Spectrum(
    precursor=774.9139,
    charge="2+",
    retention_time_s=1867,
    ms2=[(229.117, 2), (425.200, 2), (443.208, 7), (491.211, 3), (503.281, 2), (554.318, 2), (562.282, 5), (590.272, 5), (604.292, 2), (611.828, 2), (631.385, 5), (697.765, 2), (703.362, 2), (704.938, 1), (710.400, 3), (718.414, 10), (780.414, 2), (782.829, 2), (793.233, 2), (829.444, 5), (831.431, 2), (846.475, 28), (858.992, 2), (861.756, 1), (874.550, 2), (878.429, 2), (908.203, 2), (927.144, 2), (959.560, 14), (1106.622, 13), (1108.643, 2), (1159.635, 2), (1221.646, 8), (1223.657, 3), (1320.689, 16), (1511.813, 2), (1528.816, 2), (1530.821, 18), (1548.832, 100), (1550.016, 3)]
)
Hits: {"EVVDFIQSKISQR": "confident"}
Mods: none | Chemical formula: C68H113N19O22 | Error: -11.3 ppm | Explained intensity: 80% | Cleavages seen: 10 of 12 | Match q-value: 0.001 | Order taken from the database: S11-R13
Fragment annotation: 229.117 is b2+; 425.200 is b4-H2O+; 443.208 is b4+; 503.281 is y4+; 562.282 is a5+; 590.272 is b5+; 631.385 is y5+; 703.362 is b6+; 710.400 is y12++; 718.414 is y6+; 829.444 is y7-NH3+; 831.431 is b7+; 846.475 is y7+; 959.560 is y8+; 1106.622 is y9+; 1159.635 is b10+; 1221.646 is y10+; 1320.689 is y11+; 1548.832 is p+

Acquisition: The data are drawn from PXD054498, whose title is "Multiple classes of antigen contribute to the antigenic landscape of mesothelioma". The sample comes from Homo sapiens. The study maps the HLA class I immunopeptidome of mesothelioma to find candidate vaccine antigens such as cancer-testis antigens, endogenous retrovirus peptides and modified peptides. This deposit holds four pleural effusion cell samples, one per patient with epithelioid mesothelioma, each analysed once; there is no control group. Experimental condition: material: pleural effusion cells; clinical group: epithelioid malignant pleural mesothelioma; extract: HLA class I peptides (W6/32 immunoprecipitation). There was no protease digestion in this experiment. The spectra were recorded on Bruker Daltonics timsTOF series.